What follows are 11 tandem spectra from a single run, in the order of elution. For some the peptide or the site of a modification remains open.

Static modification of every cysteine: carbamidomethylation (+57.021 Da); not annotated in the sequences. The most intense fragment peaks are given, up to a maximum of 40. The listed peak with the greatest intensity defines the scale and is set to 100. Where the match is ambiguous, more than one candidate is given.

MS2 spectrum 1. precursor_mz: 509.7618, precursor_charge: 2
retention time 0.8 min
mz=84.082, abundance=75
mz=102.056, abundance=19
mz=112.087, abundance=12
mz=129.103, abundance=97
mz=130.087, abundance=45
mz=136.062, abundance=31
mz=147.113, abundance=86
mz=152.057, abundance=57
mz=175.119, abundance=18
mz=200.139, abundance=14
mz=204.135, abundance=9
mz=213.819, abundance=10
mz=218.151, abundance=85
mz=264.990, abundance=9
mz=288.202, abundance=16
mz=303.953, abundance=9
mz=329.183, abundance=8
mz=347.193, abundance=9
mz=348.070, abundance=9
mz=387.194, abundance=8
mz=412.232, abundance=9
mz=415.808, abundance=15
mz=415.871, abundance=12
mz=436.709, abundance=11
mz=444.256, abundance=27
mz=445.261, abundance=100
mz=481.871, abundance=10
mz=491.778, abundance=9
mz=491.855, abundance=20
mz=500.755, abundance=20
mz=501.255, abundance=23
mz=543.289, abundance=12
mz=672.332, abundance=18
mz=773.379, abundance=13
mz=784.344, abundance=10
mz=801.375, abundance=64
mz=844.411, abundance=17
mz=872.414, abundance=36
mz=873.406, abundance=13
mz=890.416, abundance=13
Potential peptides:
1. RKEEEEAK (0.95)
Explained intensity: 63% | Backbone bonds with an ion: 4 of 7 | Measured neutral mass: 1017.509 Da
Interpreted peaks:
mz=84.082, abundance=75, assignment=K-NH3 immonium
mz=102.056, abundance=19, assignment=E immonium
mz=112.087, abundance=12, assignment=R-NH3 immonium
mz=129.103, abundance=97, assignment=y1-H2O
mz=130.087, abundance=45, assignment=y1-NH3
mz=136.062, abundance=31, assignment=unknown
mz=147.113, abundance=86, assignment=y1
mz=152.057, abundance=57, assignment=unknown
mz=175.119, abundance=18, assignment=unknown
mz=200.139, abundance=14, assignment=y2-H2O
mz=204.135, abundance=9, assignment=unknown
mz=213.819, abundance=10, assignment=unknown
mz=218.151, abundance=85, assignment=y2
mz=264.990, abundance=9, assignment=unknown
mz=288.202, abundance=16, assignment=unknown
mz=303.953, abundance=9, assignment=unknown
mz=329.183, abundance=8, assignment=y3-H2O
mz=347.193, abundance=9, assignment=y3
mz=348.070, abundance=9, assignment=unknown
mz=387.194, abundance=8, assignment=unknown
mz=412.232, abundance=9, assignment=unknown
mz=415.808, abundance=15, assignment=unknown
mz=415.871, abundance=12, assignment=unknown
mz=436.709, abundance=11, assignment=b7^2
mz=444.256, abundance=27, assignment=unknown
mz=445.261, abundance=100, assignment=unknown
mz=481.871, abundance=10, assignment=unknown
mz=491.778, abundance=9, assignment=unknown
mz=491.855, abundance=20, assignment=unknown
mz=500.755, abundance=20, assignment=precursor-H2O^2
mz=501.255, abundance=23, assignment=precursor-NH3^2
mz=543.289, abundance=12, assignment=b4
mz=672.332, abundance=18, assignment=b5
mz=773.379, abundance=13, assignment=a6
mz=784.344, abundance=10, assignment=b6-NH3
mz=801.375, abundance=64, assignment=b6
mz=844.411, abundance=17, assignment=y7-H2O
mz=872.414, abundance=36, assignment=b7
mz=873.406, abundance=13, assignment=unknown
mz=890.416, abundance=13, assignment=unknown

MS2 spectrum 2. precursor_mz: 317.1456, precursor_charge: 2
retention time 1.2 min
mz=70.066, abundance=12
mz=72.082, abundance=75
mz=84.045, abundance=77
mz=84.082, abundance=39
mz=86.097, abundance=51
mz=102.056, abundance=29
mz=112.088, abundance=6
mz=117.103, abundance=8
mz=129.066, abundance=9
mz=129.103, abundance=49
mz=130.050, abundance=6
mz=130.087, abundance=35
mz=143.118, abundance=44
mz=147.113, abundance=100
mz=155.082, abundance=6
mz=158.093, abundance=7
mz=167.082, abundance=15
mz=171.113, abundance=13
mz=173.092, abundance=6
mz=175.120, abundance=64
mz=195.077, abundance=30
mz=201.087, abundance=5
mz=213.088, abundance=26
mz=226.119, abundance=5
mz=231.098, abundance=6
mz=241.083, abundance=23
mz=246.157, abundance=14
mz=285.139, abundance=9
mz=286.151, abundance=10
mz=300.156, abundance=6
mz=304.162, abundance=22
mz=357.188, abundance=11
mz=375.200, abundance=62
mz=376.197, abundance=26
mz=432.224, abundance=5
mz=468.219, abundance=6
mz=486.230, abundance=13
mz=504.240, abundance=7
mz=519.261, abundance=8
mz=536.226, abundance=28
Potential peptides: unidentified
Measured neutral mass: 632.277 Da

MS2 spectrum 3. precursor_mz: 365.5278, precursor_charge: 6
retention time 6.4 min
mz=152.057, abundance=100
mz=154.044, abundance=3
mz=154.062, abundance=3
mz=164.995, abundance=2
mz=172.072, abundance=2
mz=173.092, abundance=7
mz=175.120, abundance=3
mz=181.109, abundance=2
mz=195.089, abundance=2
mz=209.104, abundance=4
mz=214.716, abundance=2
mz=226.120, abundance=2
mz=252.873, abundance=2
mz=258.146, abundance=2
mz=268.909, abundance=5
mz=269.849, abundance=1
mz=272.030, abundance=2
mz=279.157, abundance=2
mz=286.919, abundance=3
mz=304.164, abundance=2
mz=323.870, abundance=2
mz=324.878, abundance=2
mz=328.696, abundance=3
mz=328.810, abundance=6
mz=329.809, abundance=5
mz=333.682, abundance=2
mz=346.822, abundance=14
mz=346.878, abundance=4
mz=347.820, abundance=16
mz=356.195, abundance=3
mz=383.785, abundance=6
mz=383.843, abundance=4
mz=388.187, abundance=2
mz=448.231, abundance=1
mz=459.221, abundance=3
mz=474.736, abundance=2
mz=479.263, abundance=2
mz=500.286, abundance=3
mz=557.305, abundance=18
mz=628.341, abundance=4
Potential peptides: no confident match
Measured neutral mass: 2187.123 Da

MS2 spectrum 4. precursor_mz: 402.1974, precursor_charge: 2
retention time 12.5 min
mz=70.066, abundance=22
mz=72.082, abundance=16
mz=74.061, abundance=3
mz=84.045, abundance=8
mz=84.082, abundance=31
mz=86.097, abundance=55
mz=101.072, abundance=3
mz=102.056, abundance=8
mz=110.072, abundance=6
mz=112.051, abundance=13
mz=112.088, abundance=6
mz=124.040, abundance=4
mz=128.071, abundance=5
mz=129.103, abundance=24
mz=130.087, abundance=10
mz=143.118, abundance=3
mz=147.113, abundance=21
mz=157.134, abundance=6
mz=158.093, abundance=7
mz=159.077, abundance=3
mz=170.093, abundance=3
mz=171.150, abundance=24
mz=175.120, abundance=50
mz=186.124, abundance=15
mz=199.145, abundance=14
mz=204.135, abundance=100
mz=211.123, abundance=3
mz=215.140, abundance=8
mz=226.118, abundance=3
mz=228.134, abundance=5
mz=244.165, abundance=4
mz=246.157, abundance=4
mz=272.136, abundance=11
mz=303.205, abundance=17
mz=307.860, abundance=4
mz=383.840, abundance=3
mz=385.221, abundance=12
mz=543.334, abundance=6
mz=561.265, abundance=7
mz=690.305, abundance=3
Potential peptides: unknown
Measured neutral mass: 802.380 Da

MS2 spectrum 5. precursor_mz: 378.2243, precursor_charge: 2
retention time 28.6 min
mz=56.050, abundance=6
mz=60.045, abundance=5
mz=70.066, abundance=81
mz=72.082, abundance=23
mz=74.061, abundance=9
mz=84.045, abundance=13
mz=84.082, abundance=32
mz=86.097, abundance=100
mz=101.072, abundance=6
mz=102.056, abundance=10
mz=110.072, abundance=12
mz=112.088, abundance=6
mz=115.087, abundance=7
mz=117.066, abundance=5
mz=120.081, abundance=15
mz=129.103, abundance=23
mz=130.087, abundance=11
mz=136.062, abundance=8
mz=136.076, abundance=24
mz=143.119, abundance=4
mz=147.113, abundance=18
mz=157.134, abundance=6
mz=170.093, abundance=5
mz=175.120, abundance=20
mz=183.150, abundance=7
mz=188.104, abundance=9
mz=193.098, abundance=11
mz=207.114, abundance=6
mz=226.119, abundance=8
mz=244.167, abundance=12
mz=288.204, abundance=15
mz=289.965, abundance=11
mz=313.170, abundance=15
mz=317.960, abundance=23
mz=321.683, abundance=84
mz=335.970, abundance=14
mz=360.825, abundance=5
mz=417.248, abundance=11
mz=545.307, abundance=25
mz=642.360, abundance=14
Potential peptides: no peptide assigned
Measured neutral mass: 754.434 Da

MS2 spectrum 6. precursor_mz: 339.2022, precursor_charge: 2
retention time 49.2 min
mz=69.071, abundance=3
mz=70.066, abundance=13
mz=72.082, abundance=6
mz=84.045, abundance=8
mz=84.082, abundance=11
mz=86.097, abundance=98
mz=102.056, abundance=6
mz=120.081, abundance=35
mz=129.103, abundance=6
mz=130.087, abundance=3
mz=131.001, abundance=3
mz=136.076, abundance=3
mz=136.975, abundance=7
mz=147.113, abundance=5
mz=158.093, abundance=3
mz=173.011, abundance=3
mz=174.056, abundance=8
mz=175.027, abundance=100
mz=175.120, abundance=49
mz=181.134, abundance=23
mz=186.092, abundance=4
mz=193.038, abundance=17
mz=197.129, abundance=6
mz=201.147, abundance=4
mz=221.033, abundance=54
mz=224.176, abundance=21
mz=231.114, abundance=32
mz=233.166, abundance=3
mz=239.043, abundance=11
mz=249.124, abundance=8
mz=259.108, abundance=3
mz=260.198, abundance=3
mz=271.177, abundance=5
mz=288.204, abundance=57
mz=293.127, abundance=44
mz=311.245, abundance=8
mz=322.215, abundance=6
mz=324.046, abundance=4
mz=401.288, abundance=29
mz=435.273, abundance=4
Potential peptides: unidentified
Measured neutral mass: 676.390 Da

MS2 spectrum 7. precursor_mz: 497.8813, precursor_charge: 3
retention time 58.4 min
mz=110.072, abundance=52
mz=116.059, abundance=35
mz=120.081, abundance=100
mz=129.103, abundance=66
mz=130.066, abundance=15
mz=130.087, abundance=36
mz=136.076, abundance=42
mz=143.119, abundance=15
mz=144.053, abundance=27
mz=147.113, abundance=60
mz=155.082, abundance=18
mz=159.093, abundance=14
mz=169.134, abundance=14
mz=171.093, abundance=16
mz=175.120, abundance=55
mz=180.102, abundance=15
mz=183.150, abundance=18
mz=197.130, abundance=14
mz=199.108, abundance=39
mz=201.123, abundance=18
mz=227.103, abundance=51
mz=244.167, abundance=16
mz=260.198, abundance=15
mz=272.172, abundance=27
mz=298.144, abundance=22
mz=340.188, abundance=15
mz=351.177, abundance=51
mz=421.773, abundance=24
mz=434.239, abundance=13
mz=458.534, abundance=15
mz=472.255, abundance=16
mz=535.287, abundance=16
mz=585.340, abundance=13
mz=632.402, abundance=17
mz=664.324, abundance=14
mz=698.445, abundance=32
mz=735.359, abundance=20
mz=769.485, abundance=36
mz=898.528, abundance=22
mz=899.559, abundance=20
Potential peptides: unknown
Measured neutral mass: 1490.622 Da

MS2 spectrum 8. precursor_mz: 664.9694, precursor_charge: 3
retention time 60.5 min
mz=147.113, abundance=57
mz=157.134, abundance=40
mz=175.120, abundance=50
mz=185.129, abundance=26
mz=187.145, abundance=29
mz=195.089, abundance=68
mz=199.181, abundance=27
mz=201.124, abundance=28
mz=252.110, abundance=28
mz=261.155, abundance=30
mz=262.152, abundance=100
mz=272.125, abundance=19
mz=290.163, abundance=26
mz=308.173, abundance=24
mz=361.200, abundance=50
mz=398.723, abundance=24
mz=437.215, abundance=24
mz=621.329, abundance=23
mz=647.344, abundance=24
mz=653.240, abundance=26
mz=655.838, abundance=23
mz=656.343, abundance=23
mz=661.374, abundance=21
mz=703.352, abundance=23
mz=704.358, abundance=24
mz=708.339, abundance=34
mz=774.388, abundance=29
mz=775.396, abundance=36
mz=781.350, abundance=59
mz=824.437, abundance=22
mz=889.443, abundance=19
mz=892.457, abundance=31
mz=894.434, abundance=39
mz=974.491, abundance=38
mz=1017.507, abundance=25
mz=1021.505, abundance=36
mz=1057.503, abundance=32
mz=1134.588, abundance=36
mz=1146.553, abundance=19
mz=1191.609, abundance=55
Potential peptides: none found
Measured neutral mass: 1991.886 Da
Some peaks fit a peptide that may have been co-isolated: HGLEAISIMDSR [z=2] - 175.120 -> y1, 195.089 -> b2, 262.152 -> y2, 308.173 -> b3, 437.215 -> b4, 708.339 -> y6, 892.457 -> y8, 1134.588 -> y10, 1191.609 -> y11

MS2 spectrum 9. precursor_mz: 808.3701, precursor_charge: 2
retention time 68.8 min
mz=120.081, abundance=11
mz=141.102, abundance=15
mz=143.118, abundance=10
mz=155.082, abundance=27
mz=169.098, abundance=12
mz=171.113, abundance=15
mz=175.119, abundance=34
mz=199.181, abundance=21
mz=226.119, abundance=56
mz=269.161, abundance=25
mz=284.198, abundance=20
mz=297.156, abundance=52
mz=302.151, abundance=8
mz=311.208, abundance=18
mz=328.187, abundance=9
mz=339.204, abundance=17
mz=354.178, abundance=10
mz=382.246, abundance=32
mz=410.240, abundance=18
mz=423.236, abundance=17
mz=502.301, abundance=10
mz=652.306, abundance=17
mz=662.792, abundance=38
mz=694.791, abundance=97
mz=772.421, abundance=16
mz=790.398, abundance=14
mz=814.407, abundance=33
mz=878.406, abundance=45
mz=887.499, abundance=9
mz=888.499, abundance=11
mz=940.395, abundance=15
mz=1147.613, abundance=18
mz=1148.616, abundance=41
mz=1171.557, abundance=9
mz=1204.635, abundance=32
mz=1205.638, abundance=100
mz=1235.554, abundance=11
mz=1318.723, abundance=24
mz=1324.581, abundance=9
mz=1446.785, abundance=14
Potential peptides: not identified
Measured neutral mass: 1614.726 Da
Some peaks fit a peptide that may have been co-isolated: APGAIGPYSQAVLVDR [z=2] - 169.098 -> b2, 175.119 -> y1, 226.119 -> b3, 297.156 -> b4, 410.240 -> b5, 502.301 -> y4, 814.407 -> b9, 887.499 -> y8, 1147.613 -> y10, 1204.635 -> y11

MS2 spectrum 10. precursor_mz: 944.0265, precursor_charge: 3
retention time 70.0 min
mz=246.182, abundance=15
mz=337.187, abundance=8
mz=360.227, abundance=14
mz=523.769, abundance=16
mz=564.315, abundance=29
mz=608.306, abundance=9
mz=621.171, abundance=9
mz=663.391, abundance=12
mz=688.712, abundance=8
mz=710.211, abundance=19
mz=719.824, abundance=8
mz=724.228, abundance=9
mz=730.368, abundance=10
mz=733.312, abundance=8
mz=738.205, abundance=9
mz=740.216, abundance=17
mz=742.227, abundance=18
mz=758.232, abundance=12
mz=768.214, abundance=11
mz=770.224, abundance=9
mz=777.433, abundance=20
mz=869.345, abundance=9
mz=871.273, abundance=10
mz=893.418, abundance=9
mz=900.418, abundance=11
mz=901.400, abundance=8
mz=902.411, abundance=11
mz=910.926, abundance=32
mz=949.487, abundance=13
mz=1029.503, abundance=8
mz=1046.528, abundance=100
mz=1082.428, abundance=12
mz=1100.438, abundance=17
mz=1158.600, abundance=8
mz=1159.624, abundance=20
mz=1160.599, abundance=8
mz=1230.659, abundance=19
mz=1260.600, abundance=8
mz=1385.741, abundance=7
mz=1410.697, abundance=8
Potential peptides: not identified
Measured neutral mass: 2829.058 Da

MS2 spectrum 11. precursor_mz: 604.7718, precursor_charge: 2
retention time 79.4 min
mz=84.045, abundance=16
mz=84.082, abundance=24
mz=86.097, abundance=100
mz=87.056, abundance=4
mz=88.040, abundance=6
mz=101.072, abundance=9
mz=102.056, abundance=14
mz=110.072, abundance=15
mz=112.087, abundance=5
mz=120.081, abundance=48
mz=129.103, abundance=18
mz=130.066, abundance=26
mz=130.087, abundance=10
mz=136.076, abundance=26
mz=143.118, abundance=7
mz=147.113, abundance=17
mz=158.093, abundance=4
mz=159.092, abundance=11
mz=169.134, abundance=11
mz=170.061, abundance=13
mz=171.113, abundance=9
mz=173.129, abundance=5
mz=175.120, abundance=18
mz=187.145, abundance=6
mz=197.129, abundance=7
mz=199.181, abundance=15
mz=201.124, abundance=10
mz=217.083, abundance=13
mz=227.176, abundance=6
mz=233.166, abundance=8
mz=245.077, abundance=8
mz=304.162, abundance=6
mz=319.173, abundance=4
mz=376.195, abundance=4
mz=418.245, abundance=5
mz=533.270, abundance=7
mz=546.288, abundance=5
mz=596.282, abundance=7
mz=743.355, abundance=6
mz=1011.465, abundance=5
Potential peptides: no peptide assigned
Measured neutral mass: 1207.529 Da

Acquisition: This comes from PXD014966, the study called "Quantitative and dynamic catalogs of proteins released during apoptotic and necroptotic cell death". Sample from Homo sapiens. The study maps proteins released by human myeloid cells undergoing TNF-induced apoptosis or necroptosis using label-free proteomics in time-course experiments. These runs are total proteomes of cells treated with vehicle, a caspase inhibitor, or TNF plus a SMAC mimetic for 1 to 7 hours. Sample conditions: time: 3 h; method: label-free. Digestion protease: trypsin. Which fragmentation method? HCD.